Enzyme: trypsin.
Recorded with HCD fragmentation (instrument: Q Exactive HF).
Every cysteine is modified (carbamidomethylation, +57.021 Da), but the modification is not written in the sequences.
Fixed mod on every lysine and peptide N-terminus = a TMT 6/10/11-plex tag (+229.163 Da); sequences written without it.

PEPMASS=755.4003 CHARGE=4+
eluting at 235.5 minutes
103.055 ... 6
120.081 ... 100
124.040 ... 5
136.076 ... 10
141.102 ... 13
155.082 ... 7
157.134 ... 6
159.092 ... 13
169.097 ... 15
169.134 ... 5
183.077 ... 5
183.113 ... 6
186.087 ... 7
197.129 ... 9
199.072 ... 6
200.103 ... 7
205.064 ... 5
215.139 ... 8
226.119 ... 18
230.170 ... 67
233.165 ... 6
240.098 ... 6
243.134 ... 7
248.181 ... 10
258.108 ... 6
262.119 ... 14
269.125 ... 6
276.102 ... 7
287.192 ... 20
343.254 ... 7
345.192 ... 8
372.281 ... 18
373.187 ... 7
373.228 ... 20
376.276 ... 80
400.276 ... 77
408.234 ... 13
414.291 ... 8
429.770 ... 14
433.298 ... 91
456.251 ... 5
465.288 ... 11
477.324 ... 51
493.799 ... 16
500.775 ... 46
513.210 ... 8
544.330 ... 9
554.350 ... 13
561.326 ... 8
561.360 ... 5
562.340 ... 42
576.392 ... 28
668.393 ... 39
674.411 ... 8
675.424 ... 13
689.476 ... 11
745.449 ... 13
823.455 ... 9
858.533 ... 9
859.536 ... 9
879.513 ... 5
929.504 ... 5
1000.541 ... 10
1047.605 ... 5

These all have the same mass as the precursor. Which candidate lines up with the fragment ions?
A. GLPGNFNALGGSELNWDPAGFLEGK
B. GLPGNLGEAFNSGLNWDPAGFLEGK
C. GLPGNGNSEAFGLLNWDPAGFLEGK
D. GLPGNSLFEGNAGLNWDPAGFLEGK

The answer is A, GLPGNFNALGGSELNWDPAGFLEGK. Matched b and y fragment ions: 12 for A, 10 for B, 10 for C and 10 for D.

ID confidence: 0.99
Ion assignments: 120.08 = imm. F, 433.30 = y2, 376.28 = y1, 400.28 = b2, 230.17 = cleaved tag, 562.34 = y3, 668.39 = b5, 287.19 = b1, 372.28 = a2, 226.12 = PAG internal, 169.10 = PA internal, 262.12 = NF internal, 675.42 = y4, 159.09 = imm. W, 141.10 = PA-CO internal, 554.35 = b4, 1000.54 = b8, 544.33 = y3-H2O, 215.14 = EL-CO internal, 513.21 = NWDP internal, 155.08 = PG internal, 373.19 = PAGF internal, 243.13 = EL internal, 186.09 = NA internal, 269.13 = PGN internal, 929.50 = b7, 1047.61 = y8, 879.51 = y6